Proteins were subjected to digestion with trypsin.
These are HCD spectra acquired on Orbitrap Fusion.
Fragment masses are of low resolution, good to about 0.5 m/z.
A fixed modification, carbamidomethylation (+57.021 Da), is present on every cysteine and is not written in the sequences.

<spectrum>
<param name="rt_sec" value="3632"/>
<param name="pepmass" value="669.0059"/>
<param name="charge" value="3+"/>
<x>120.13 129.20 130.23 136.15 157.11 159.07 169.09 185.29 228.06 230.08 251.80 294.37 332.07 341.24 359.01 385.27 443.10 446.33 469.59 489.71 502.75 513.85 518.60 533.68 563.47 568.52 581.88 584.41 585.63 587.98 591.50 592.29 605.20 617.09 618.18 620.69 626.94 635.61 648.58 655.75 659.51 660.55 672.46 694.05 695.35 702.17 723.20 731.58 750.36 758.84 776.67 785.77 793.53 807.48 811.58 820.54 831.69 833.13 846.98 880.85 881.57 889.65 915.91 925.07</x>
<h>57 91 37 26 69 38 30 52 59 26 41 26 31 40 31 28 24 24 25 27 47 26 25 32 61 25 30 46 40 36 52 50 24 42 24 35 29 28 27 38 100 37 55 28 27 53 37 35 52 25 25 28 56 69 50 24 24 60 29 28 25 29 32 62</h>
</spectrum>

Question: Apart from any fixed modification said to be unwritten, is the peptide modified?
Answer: Yes, list carbamylation on the N-terminus.

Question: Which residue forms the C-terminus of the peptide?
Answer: Lysine (K).

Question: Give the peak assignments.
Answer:
591.50  y(6)
793.53  y(8)
489.71  y(10)^2
563.47  y(11)^2
776.67  y(15)^2
833.13  y(16)^2
889.65  y(17)^2
925.07  y(18)^2
157.11  b(1)
228.06  b(2)
341.24  b(3)
129.20  a(1) or y(1)-H2O
620.69  y(12)^2 or b(18)^3
120.13  F immonium

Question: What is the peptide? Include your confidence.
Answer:
#1 [+43.0058]-IALLSHSDFGQSDSASAKK (90%)

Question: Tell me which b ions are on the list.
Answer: b1, b2 and b3.